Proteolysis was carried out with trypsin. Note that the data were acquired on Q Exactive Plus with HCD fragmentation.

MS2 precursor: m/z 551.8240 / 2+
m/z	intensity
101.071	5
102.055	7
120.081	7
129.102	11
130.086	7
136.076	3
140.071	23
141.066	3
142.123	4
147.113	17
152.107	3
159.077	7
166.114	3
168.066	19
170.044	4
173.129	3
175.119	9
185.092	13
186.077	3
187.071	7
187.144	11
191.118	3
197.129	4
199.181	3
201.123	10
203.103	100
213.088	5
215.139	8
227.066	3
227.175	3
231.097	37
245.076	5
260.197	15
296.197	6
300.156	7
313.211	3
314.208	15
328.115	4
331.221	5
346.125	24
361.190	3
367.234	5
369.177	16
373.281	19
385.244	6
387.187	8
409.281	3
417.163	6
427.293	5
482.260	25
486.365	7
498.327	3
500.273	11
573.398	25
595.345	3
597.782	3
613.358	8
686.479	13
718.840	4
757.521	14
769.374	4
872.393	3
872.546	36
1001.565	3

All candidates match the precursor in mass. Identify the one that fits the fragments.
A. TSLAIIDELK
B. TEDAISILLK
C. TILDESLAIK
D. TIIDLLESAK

Answer: B (TEDAISILLK). The b and y ions that match come to 2 for A, 11 for B, 3 for C and 2 for D.

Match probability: 99%
Matched peaks:
102.055	immonium E
129.102	y1-H2O
130.086	y1-NH3
147.113	y1
159.077	internal DA-CO
173.129	internal IS-CO
187.071	internal DA
199.181	internal IL-CO
201.123	internal IS
203.103	a2
213.088	b2-H2O
227.066	internal ED-H2O
227.175	internal IL
231.097	b2
245.076	internal ED
260.197	y2
296.197	internal ISI-H2O
300.156	internal DAI
314.208	internal ISI
328.115	b3-H2O
346.125	b3
373.281	y3
385.244	internal AISI
387.187	internal DAIS
417.163	b4
427.293	internal ISIL
486.365	y4
573.398	y5
686.479	y6
757.521	y7
872.546	y8